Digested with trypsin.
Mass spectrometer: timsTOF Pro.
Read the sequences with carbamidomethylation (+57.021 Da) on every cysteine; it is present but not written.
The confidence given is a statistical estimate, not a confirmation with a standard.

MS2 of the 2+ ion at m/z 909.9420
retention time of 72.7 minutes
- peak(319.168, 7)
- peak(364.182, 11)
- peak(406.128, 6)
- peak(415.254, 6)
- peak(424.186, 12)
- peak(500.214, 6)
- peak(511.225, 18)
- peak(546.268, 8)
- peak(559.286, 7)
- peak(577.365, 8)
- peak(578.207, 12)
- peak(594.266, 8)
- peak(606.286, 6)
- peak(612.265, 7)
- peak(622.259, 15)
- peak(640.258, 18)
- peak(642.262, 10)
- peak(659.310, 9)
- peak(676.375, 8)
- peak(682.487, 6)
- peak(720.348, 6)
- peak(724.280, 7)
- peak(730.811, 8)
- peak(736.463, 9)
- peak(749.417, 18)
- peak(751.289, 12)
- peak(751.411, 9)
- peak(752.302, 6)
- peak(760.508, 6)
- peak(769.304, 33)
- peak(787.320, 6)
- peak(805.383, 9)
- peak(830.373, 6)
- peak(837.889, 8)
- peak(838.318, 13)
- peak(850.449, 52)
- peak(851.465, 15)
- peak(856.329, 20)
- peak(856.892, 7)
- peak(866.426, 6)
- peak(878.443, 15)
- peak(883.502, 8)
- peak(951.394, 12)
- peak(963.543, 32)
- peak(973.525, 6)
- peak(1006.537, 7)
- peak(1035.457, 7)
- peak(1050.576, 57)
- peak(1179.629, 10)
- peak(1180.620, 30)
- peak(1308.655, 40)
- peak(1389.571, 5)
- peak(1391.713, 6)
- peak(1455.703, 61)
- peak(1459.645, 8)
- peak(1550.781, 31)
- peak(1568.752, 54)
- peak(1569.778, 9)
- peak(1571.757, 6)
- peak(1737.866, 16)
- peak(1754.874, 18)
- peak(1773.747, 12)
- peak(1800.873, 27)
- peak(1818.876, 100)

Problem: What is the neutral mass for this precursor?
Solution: Using (m/z − 1.00728) × 2, the mass is 1817.869 Da.

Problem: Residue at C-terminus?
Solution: K = lysine.

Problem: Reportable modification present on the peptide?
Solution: Yes, it bears oxidation on M4.

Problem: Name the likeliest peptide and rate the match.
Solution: SYIM(+15.99)EESITGDFAIVK
How sure: 0.99
Lower-ranked matches: none close

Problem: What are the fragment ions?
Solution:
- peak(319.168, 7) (?)
- peak(364.182, 11) (b3+)
- peak(406.128, 6) (int. M(+15.99)EE)
- peak(415.254, 6) (?)
- peak(424.186, 12) (int. YIM(+15.99))
- peak(500.214, 6) (?)
- peak(511.225, 18) (b4+)
- peak(546.268, 8) (?)
- peak(559.286, 7) (?)
- peak(577.365, 8) (y5+)
- peak(578.207, 12) (?)
- peak(594.266, 8) (?)
- peak(606.286, 6) (?)
- peak(612.265, 7) (a5+)
- peak(622.259, 15) (b5-H2O+)
- peak(640.258, 18) (b5+)
- peak(642.262, 10) (?)
- peak(659.310, 9) (?)
- peak(676.375, 8) (?)
- peak(682.487, 6) (?)
- peak(720.348, 6) (?)
- peak(724.280, 7) (?)
- peak(730.811, 8) (?)
- peak(736.463, 9) (?)
- peak(749.417, 18) (y7+)
- peak(751.289, 12) (b6-H2O+)
- peak(751.411, 9) (?)
- peak(752.302, 6) (?)
- peak(760.508, 6) (?)
- peak(769.304, 33) (b6+)
- peak(787.320, 6) (?)
- peak(805.383, 9) (?)
- peak(830.373, 6) (?)
- peak(837.889, 8) (?)
- peak(838.318, 13) (b7-H2O+)
- peak(850.449, 52) (y8+)
- peak(851.465, 15) (?)
- peak(856.329, 20) (b7+)
- peak(856.892, 7) (?)
- peak(866.426, 6) (y15++)
- peak(878.443, 15) (?)
- peak(883.502, 8) (?)
- peak(951.394, 12) (b8-H2O+)
- peak(963.543, 32) (y9+)
- peak(973.525, 6) (?)
- peak(1006.537, 7) (?)
- peak(1035.457, 7) (?)
- peak(1050.576, 57) (y10+)
- peak(1179.629, 10) (y11+)
- peak(1180.620, 30) (?)
- peak(1308.655, 40) (y12+)
- peak(1389.571, 5) (b12+)
- peak(1391.713, 6) (?)
- peak(1455.703, 61) (y13+)
- peak(1459.645, 8) (?)
- peak(1550.781, 31) (y14-H2O+)
- peak(1568.752, 54) (y14+)
- peak(1569.778, 9) (?)
- peak(1571.757, 6) (?)
- peak(1737.866, 16) (?)
- peak(1754.874, 18) (?)
- peak(1773.747, 12) (?)
- peak(1800.873, 27) (?)
- peak(1818.876, 100) (parent+)

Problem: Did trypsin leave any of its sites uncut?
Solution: No.

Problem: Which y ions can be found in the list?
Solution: y5, y7, y8, y9, y10, y11, y12, y13, y14 and y15.